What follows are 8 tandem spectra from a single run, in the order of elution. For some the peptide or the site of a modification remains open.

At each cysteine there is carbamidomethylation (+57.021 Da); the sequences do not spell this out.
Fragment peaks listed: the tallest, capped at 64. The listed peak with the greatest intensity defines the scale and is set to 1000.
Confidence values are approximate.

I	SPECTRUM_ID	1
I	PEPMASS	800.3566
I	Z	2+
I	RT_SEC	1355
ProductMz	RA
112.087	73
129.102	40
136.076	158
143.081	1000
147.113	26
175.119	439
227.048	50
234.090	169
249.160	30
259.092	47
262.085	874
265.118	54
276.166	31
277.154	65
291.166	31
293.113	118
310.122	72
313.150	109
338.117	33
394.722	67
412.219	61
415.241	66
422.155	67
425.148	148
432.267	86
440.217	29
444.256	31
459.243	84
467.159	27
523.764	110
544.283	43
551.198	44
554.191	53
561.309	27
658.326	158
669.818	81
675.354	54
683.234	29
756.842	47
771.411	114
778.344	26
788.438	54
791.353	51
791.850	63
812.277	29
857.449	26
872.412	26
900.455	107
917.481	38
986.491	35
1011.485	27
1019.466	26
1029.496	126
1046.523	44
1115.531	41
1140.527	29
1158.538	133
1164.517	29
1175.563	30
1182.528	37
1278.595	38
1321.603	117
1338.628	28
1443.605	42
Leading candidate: (carb)-SMYEEEINETRR (confidence 99%)
PTMs: carbamylation on the N-terminus | Bonds covered: 9 of 11
Fragment ions: 112.087 imm. R-NH3; 136.076 imm. Y; 175.119 y1+; 234.090 a2+; 259.092 int(EE); 262.085 b2+; 265.118 int(YE-CO); 293.113 int(YE); 394.722 y6++; 415.241 y3-NH3+; 422.155 int(YEE); 425.148 b3+; 432.267 y3+; 459.243 y7++; 523.764 y8++; 544.283 y4-NH3+; 551.198 int(YEEE); 554.191 b4+; 561.309 y4+; 658.326 y5-NH3+; 669.818 y10++; 675.354 y5+; 683.234 b5+; 771.411 y6-NH3+; 788.438 y6+; 791.353 precursor-H2O++; 791.850 precursor-NH3++; 812.277 b6+; 900.455 y7-NH3+; 917.481 y7+; 1029.496 y8-NH3+; 1046.523 y8+; 1158.538 y9-NH3+; 1175.563 y9+; 1321.603 y10-NH3+; 1338.628 y10+

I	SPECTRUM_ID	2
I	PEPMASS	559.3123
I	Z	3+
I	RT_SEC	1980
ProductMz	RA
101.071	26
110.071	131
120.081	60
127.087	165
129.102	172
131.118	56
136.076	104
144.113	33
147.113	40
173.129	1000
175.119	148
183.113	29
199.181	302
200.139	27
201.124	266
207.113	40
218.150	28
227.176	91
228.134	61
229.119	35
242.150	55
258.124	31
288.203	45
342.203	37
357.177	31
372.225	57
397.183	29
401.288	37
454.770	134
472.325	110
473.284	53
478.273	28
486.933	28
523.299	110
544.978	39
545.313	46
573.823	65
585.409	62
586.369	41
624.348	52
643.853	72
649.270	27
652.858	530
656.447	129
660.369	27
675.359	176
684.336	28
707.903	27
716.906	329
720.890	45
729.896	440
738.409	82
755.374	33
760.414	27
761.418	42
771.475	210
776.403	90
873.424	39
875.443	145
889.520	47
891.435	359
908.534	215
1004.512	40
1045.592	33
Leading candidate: (carb)-SLKGTTHHDALAILR (confidence 95%)
PTMs: carbamylation on the N-terminus | Bonds covered: 13 of 14
Fragment ions: 110.071 imm. H; 175.119 y1+; 288.203 y2+; 372.225 b3+; 397.183 int(GTTH); 401.288 y3+; 454.770 y8++; 472.325 y4+; 478.273 y13+++; 523.299 y9++; 573.823 y10++; 585.409 y5+; 624.348 y11++; 643.853 y12-H2O++; 652.858 y12++; 656.447 y6+; 707.903 y13-H2O++; 716.906 y13++; 771.475 y7+; 908.534 y8+; 1045.592 y9+

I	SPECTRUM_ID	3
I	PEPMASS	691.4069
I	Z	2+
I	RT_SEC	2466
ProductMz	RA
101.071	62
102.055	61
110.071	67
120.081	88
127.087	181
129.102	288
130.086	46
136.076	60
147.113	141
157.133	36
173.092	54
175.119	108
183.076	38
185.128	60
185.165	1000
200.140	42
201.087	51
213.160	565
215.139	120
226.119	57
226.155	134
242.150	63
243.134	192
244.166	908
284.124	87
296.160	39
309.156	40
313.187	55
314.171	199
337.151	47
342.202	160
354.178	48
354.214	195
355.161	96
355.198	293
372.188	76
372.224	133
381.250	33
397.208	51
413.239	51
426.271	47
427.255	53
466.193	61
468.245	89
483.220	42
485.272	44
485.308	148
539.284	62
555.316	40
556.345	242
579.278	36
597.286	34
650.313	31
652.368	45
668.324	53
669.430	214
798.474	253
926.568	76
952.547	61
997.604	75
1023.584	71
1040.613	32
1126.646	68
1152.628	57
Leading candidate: (carb)-VLEAKELALQPK (confidence 70%) or VLEAK(carb)ELALQPK (confidence 30%)
These differ only in where the modification sits.
Fragment ions for the first candidate: 101.071 imm. Q; 102.055 imm. E; 129.102 y1-H2O+; 130.086 y1-NH3+; 147.113 y1+; 226.155 y2-H2O+; 244.166 y2+; 296.160 int(LEA-H2O); 313.187 int(ALQ); 314.171 int(LEA); 354.214 y3-H2O+; 355.198 y3-NH3+; 372.224 y3+; 426.271 int(LALQ); 427.255 int(ELAL); 485.308 y4+; 555.316 y10-NH3++; 556.345 y5+; 669.430 y6+; 798.474 y7+; 926.568 y8+; 997.604 y9+; 1126.646 y10+

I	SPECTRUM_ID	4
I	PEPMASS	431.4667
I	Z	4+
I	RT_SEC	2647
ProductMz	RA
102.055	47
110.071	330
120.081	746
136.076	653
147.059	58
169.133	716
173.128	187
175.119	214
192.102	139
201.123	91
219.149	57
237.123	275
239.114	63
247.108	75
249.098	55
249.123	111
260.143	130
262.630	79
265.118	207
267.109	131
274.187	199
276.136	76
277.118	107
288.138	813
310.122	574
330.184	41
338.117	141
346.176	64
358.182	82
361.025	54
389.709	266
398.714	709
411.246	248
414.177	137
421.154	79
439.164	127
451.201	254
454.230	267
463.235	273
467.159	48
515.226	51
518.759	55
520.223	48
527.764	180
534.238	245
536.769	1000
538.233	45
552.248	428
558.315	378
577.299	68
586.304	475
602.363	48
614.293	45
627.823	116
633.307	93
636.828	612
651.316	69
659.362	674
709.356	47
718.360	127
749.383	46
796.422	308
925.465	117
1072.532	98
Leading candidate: (carb)-IMYTVFEHTFHVR (confidence 99%)
PTMs: carbamylation on the N-terminus | Bonds covered: 11 of 12
Fragment ions: 102.055 imm. E; 110.071 imm. H; 120.081 imm. F; 136.076 imm. Y; 173.128 int(TV-CO); 175.119 y1+; 201.123 int(TV); 237.123 int(YT-CO); 239.114 int(HT); 247.108 int(YT-H2O); 249.098 int(EH-H2O); 249.123 int(TF); 260.143 a2+; 265.118 int(YT); 267.109 int(EH); 274.187 y2+; 277.118 int(FE); 288.138 b2+; 330.184 y5++; 358.182 y8+++; 389.709 y6-H2O++; 398.714 y6++; 411.246 y3+; 414.177 int(FEH); 451.201 b3+; 454.230 y7-H2O++; 463.235 y7++; 515.226 int(FEHT); 527.764 y8-H2O++; 534.238 b4-H2O+; 536.769 y8++; 552.248 b4+; 558.315 y4+; 577.299 y9-H2O++; 586.304 y9++; 627.823 y10-H2O++; 633.307 b5-H2O+; 636.828 y10++; 651.316 b5+; 659.362 y5+; 709.356 y11-H2O++; 718.360 y11++; 796.422 y6+; 925.465 y7+; 1072.532 y8+

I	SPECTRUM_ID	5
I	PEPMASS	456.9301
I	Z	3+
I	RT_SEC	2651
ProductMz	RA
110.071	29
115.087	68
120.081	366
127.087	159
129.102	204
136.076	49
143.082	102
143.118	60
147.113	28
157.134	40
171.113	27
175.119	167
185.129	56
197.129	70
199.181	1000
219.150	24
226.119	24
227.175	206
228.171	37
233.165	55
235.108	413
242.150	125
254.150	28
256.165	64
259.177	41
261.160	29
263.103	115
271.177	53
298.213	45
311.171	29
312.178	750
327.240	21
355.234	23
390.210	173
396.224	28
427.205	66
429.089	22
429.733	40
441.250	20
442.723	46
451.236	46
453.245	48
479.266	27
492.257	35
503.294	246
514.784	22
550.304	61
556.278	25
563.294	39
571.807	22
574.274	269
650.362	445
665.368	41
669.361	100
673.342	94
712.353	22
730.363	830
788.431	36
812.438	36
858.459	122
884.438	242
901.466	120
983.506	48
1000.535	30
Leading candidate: (carb)-LIAAVKGVFDHR (confidence 95%)
PTMs: carbamylation on the N-terminus | Bonds covered: 10 of 11
Fragment ions: 110.071 imm. H; 120.081 imm. F; 129.102 a1+; 175.119 y1+; 242.150 int(AAV); 256.165 int(IAA); 312.178 y2+; 355.234 int(IAAV); 427.205 y3+; 429.733 y7++; 479.266 y8++; 514.784 y9++; 550.304 y10++; 574.274 y4+; 673.342 y5+; 712.353 y6-H2O+; 730.363 y6+; 858.459 y7+

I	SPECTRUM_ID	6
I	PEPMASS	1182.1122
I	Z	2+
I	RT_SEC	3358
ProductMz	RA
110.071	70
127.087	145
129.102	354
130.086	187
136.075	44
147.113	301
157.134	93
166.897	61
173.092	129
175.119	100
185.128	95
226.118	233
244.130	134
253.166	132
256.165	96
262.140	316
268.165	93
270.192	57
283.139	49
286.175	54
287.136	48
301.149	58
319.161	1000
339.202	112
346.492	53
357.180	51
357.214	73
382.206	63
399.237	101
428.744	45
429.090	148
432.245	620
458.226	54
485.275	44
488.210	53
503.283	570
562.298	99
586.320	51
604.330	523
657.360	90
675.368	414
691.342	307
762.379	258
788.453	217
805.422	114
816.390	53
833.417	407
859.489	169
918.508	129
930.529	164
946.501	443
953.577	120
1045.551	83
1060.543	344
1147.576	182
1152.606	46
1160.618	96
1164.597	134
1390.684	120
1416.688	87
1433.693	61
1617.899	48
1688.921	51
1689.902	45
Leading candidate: LREYEAALNSK(carb)DAALATALGDK (confidence 99%)
PTMs: carbamylation on K11 | Bonds covered: 20 of 21
Fragment ions: 129.102 y1-H2O+; 130.086 y1-NH3+; 136.075 imm. Y; 147.113 y1+; 157.134 int(AL-CO); 173.092 int(AT); 185.128 int(AL); 244.130 y2-H2O+; 253.166 b2-NH3+; 256.165 int(AAL); 262.140 y2+; 268.165 int(LAT-H2O); 270.192 b2+; 286.175 int(LAT); 287.136 int(K(carb)D); 301.149 y3-H2O+; 319.161 y3+; 357.180 int(ALGD); 357.214 int(ALAT); 382.206 b3-NH3+; 399.237 b3+; 432.245 y4+; 485.275 y5-H2O+; 488.210 int(NSK(carb)D); 503.283 y5+; 562.298 b4+; 586.320 y6-H2O+; 604.330 y6+; 657.360 y7-H2O+; 675.368 y7+; 691.342 b5+; 762.379 b6+; 788.453 y8+; 805.422 a7+; 816.390 b7-NH3+; 833.417 b7+; 859.489 y9+; 918.508 a8+; 930.529 y10+; 946.501 b8+; 1045.551 y11+; 1060.543 b9+; 1147.576 b10+; 1416.688 b12-NH3+; 1433.693 b12+

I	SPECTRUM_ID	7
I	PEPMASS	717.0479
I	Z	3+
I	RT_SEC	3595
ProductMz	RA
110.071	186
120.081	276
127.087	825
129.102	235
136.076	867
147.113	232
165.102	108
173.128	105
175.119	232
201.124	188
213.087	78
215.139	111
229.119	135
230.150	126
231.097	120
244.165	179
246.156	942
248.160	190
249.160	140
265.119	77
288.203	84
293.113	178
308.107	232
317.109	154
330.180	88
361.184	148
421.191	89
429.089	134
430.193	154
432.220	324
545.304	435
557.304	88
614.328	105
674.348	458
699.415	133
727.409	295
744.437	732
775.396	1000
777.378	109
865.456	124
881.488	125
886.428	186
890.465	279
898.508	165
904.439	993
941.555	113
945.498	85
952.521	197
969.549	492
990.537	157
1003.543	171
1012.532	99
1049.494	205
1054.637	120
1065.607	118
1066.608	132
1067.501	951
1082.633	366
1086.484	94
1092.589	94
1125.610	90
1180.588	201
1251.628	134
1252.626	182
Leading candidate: GRELTGLK(carb)ALYETELADAR (confidence 99%)
PTMs: carbamylation on K8 | Bonds covered: 14 of 18
Fragment ions: 136.076 imm. Y; 175.119 y1+; 213.087 int(ET-H2O); 215.139 int(LT); 231.097 int(ET); 246.156 y2+; 265.119 int(YE-CO); 293.113 int(YE); 361.184 y3+; 432.220 y4+; 545.304 y5+; 557.304 b5+; 614.328 b6+; 674.348 y6+; 699.415 a7+; 727.409 b7+; 775.396 y7+; 881.488 b8-NH3+; 886.428 y8-H2O+; 898.508 b8+; 904.439 y8+; 941.555 a9+; 952.521 b9-NH3+; 969.549 b9+; 1049.494 y9-H2O+; 1054.637 a10+; 1065.607 b10-NH3+; 1066.608 b10-NH3+ isotope; 1067.501 y9+; 1082.633 b10+; 1180.588 y10+; 1251.628 y11+; 1252.626 y11+ isotope

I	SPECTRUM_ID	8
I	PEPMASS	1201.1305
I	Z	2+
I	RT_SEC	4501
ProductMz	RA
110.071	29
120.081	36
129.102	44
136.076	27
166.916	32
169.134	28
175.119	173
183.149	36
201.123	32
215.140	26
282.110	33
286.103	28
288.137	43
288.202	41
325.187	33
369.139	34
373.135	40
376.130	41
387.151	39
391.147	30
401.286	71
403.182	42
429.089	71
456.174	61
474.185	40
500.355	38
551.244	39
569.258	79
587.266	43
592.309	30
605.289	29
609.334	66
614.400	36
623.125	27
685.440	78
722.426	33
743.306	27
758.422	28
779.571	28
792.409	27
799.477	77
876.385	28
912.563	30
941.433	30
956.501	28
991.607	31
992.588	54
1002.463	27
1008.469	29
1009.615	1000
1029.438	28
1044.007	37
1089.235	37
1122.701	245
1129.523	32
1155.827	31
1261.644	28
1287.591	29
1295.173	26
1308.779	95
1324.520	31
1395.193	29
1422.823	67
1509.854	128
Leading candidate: (carb)-LSSDTTLMSNWLPLNANVLLR (confidence 99%)
PTMs: carbamylation on the N-terminus | Bonds covered: 13 of 20
Fragment ions: 129.102 a1+; 175.119 y1+; 215.140 int(TL); 288.202 y2+; 325.187 int(PLN); 391.147 int(SSDT); 401.286 y3+; 500.355 y4+; 609.334 int(PLNANV); 614.400 y5+; 685.440 y6+; 799.477 y7+; 912.563 y8+; 992.588 y9-NH3+; 1009.615 y9+; 1122.701 y10+; 1308.779 y11+; 1422.823 y12+; 1509.854 y13+

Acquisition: Sample source (organism): Homo sapiens. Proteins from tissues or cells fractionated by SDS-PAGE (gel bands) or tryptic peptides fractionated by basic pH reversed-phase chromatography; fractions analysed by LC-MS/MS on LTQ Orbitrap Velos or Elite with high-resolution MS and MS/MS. Sample details: clinical group: histologically normal; time: adult; material: CD4+ T cells; extract: SDS-PAGE gel protein fractionation; method: gel fractionation, LTQ Orbitrap Velos; fraction: 31. The proteins were cleaved with trypsin. The data were collected using HCD fragmentation.